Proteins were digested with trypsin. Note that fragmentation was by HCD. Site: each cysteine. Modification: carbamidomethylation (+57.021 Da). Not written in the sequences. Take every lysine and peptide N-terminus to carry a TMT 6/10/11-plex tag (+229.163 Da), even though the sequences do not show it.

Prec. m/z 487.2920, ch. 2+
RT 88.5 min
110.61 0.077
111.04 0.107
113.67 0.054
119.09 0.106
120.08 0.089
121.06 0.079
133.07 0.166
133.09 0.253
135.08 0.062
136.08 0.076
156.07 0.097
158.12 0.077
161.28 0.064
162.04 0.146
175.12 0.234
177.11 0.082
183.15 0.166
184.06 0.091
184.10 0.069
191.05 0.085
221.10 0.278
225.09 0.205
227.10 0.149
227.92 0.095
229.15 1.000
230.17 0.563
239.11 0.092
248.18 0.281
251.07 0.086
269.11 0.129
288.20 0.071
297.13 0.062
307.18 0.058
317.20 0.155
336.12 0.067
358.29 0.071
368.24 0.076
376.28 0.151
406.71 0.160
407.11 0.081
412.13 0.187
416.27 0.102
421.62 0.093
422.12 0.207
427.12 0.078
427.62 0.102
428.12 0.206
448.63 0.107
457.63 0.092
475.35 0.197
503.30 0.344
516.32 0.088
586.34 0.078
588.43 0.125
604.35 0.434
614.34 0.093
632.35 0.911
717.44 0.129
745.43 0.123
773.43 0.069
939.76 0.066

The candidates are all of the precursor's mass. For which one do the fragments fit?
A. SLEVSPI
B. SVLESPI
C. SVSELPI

Answer: C (SVSELPI).

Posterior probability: 0.90
Peaks accounted for: 229.15 is y2 | 632.35 is b4 | 230.17 is cleaved tag | 604.35 is a4 | 503.30 is b3 | 317.20 is b1 | 717.44 is a5 | 745.43 is b5 | 416.27 is b2 | 614.34 is b4-H2O